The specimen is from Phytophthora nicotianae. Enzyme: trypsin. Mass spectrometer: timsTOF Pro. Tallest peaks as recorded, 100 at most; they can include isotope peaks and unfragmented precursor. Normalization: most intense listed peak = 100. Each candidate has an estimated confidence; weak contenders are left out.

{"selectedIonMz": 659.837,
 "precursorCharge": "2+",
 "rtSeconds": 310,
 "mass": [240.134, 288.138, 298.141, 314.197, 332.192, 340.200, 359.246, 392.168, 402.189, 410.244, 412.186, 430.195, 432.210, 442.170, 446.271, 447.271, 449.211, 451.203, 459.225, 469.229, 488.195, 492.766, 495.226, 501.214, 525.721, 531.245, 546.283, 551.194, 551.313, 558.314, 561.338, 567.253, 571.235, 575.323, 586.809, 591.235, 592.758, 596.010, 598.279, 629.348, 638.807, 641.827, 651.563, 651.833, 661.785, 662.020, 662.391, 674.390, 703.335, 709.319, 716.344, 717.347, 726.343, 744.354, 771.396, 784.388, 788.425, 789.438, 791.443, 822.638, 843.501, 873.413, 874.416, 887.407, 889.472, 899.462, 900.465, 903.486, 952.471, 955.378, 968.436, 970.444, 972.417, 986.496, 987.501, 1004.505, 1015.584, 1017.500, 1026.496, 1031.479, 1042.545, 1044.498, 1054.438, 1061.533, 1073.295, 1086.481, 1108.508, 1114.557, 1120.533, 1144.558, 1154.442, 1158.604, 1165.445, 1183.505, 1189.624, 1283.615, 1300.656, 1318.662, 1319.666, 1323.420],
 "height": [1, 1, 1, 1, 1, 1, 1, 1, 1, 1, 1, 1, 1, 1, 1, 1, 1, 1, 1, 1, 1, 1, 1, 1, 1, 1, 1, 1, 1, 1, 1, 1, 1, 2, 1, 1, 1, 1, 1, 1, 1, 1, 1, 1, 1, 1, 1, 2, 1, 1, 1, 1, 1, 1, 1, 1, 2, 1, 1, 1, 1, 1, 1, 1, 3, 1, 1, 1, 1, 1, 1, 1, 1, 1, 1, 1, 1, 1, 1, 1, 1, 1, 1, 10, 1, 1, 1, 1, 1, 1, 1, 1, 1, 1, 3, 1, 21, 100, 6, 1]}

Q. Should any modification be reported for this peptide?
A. No reportable modification.

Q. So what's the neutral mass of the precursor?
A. 1317.659 Da. Working: subtract the proton mass 1.00728 from the m/z, then multiply by 2.

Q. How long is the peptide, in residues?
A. It has 12 residues.

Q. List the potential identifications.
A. EKGDTNVESAIR (prob. 99%)

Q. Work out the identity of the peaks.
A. y3 359.246, y4 446.271, y5 575.323, y6 674.390, y7 788.425, y8 889.472, y9 1004.505, y10 1061.533, y11 1189.624, b4 430.195, b5 531.245, b7 744.354, b8 873.413, b10 1031.479, b11 1144.558, y7-NH3 771.396, y9-H2O 986.496, y10-NH3 1044.498, y11-NH3²⁺ 586.809, b2-H2O 240.134, b3-NH3 298.141, b4-H2O 412.186, b7-H2O 726.343, p 1318.662, y4 13C 447.271, b8 13C 874.416, y9-H2O 13C 987.501, p 13C 1319.666

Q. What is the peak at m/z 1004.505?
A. Assignment for m/z 1004.505: y9, i.e. the last 9 residues (DTNVESAIR), charge 1+.